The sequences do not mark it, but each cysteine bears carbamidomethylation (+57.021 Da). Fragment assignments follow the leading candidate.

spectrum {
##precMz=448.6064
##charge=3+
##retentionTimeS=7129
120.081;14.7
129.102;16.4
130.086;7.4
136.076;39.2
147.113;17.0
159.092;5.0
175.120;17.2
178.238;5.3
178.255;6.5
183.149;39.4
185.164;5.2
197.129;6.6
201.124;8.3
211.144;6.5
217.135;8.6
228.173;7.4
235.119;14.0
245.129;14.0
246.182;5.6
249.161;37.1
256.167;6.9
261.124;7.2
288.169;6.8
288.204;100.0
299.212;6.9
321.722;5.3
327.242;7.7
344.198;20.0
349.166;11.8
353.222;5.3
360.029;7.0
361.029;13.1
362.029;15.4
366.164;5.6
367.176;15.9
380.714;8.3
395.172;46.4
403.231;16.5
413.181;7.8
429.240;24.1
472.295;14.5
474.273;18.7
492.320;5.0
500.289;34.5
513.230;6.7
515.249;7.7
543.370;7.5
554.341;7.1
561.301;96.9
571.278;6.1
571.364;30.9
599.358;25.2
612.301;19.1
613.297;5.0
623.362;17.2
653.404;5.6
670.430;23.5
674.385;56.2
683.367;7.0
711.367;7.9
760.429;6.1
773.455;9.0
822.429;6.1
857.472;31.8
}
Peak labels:
y(2)	288.20
y(5)	561.30
y(6)	674.39
y(9)-H2O^2	500.29
b(5)	571.36
b(6)	670.43
int VPF	344.20
y(4)	474.27
y(1)	175.12
y(3)	403.23
Imm-F	120.08
int KVPF	472.30
int PF	245.13
y(7)	773.46
int PF-CO	217.14
int LS	201.12
b(3)	327.24
a(5)	543.37
b(2)	228.17
b(5)-NH3	554.34
int VP	197.13
b(2)-NH3	211.14
b(6)-NH3	653.40
What it could be:
1. VKVPFVLSADLR (very high, 99%)
Modifications: none | Molecular formula: C63H106N16O16 | Bonds covered: 9 of 11 | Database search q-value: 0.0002

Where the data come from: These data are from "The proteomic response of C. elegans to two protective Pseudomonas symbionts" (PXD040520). The sample derives from Caenorhabditis elegans. The study asks how two protective Pseudomonas isolates from the natural C. elegans microbiota change the host proteome. Wild-type worms were raised on peptone-free medium plates with lawns of P. lurida MYb11, P. fluorescens MYb115 or the control E. coli OP50, and were harvested as young adults, with four biological replicates per diet. Experimental condition: material: whole body; genotype: wild type; treatment: Pseudomonas lurida MYb11; time: 12 h post L4 (young adult); medium: peptone-free medium plates. Digestion of the proteins employed trypsin. Acquisition details: instrument Orbitrap Fusion Lumos, fragmentation HCD.